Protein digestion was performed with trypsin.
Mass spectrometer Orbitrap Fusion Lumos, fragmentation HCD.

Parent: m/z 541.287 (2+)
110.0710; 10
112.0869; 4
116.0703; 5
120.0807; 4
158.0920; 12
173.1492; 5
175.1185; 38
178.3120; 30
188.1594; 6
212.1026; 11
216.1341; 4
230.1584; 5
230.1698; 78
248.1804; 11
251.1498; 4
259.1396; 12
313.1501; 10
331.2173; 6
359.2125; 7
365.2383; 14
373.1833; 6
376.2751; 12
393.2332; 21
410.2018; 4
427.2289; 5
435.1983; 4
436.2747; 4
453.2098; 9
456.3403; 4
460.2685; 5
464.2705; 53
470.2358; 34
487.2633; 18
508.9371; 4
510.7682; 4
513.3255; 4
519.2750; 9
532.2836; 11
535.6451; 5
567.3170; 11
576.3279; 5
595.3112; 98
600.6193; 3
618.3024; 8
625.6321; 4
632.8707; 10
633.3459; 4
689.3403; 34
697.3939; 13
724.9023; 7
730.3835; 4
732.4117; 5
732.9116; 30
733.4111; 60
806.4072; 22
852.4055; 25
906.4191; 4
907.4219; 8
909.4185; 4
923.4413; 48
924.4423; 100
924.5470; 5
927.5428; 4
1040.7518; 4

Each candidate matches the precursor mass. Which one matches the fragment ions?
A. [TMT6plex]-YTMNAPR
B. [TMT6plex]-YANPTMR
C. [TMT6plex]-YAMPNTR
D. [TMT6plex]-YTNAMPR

C, sequence [TMT6plex]-YAMPNTR. Counting the matched b and y ions gives 3 for A, 5 for B, 8 for C and 3 for D.

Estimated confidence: 98%
Annotated peaks: 175.1185 -> y_1 | 487.2633 -> y_4 | 618.3024 -> y_5 | 689.3403 -> y_6 | 393.2332 -> b_1 | 464.2705 -> b_2 | 595.3112 -> b_3 | 806.4072 -> b_5 | 158.0920 -> y_1-17 | 259.1396 -> y_2-17 | 373.1833 -> y_3-17 | 470.2358 -> y_4-17 | 365.2383 -> a_1 | 436.2747 -> a_2 | 567.3170 -> a_3 | 532.2836 -> p-18(2+) | 313.1501 -> int. PNT | 112.0869 -> imm(R-17) | 230.1698 -> whole tag